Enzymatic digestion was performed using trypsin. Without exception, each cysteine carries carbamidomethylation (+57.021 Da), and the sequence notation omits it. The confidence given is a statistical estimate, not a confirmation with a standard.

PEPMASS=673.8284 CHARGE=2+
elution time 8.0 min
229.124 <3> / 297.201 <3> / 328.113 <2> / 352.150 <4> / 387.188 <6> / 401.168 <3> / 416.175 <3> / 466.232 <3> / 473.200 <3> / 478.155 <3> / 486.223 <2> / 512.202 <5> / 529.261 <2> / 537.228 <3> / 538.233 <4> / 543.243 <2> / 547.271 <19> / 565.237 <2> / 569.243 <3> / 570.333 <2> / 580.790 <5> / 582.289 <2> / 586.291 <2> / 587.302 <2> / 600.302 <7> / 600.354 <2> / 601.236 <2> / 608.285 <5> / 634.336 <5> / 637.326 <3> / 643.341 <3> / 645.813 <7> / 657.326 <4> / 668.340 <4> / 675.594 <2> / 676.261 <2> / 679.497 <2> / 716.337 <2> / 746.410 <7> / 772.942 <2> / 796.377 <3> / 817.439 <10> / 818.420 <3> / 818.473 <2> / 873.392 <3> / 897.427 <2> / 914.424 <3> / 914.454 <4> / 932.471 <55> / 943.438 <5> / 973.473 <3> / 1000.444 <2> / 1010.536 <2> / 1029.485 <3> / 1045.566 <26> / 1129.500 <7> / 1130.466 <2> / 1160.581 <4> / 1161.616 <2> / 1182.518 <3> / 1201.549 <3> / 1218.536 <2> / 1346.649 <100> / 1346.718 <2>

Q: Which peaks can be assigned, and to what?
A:
mz,ion
547.271,y5
746.410,y7
817.439,y8
932.471,y9
1045.566,y10
1160.581,y11
580.790,y11^2
601.236,b6
1000.444,b10
1129.500,b11
529.261,y5-H2O
914.454,y9-H2O
512.202,b5-H2O
1182.518,b12-H2O
1346.649,precursor
401.168,internal AEEA

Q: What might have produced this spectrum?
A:
1. GEDLDAAKAEEAK (99%)

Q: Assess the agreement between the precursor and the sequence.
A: Compared with the calculated m/z (673.8253), the error amounts to +4.5 ppm.

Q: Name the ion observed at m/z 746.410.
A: The peak at m/z 746.410 belongs to y7, i.e. the last 7 residues (AKAEEAK), charge 1+.

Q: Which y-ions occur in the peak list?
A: y5, y7, y8, y9, y10 and y11.